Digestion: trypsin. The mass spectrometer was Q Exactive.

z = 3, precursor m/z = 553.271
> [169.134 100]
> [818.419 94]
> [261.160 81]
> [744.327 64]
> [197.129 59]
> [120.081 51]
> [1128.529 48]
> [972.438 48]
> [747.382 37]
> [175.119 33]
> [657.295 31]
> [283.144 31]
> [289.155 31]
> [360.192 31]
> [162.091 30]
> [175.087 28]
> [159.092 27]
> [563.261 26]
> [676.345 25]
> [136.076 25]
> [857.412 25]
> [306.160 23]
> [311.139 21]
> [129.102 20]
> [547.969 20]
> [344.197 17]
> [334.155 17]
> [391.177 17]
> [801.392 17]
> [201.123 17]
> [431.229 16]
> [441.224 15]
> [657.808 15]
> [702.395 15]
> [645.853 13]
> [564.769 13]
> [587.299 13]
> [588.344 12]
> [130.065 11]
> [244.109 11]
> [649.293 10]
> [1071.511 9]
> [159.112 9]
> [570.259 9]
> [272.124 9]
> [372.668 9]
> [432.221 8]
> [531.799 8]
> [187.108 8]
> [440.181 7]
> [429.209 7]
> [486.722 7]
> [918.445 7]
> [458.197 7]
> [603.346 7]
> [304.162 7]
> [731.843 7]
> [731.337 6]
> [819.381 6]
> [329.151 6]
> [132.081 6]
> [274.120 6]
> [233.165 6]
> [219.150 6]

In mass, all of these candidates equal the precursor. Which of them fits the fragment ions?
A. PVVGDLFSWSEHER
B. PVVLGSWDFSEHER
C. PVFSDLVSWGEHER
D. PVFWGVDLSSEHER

D, namely PVFWGVDLSSEHER.

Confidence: high
Annotation:
- 120.081: immonium F
- 159.092: immonium W
- 169.134: a2
- 175.119: y1
- 197.129: b2
- 201.123: internal LS
- 244.109: internal WG
- 272.124: internal GVD
- 304.162: y2
- 306.160: internal FW-CO
- 329.151: y5(2+)
- 334.155: internal FW
- 344.197: b3
- 372.668: y6(2+)
- 391.177: internal FWG
- 429.209: y7(2+)
- 441.224: y3
- 458.197: internal WGVD
- 486.722: y8(2+)
- 564.769: y10(2+)
- 570.259: y4
- 587.299: b5
- 649.293: y11-NH3(2+)
- 657.295: y5
- 657.808: y11(2+)
- 731.337: y12(2+)
- 731.843: y12(2+) isotope
- 744.327: y6
- 801.392: b7
- 857.412: y7
- 972.438: y8
- 1071.511: y9
- 1128.529: y10